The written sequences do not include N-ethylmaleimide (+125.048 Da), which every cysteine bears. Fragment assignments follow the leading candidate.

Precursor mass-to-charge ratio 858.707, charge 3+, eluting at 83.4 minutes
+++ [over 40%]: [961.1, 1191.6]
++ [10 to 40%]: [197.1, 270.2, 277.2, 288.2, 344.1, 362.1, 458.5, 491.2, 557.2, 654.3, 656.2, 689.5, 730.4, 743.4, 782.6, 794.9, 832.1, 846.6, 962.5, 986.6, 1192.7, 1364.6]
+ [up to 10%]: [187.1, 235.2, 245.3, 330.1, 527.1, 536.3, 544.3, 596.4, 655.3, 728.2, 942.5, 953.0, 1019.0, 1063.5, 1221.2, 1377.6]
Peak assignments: 288.2 y2 +LR, 557.2 y5 +PGD, 743.4 y7 +GE, 1191.6 y11, 596.4 y11++, 1377.6 y13 +GE, 689.5 y13++, 782.6 y15++ +GE, 961.1 y18++ +PFI, 362.1 b3 +[Acetyl]-DGM[Oxidation], 491.2 b4 +E, 654.3 b5 +Y, 197.1 b2-H2O, 344.1 b3-H2O, 187.1 a2, 270.2 y2-H2O or y5-H2O++, 1192.7 y11 M+1
Shortlist:
#1 [Acetyl]-DGM[Oxidation]EYPFIGEGEPHVDGEPGDLR | long shot
Precursor neutral mass: 2573.099 Da

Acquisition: Organisms in this study: Homo sapiens and Mus musculus. Digestion protease: trypsin. Acquisition details: instrument Orbitrap Fusion Lumos, fragmentation HCD. Fragment masses are of low resolution, good to about 0.5 m/z.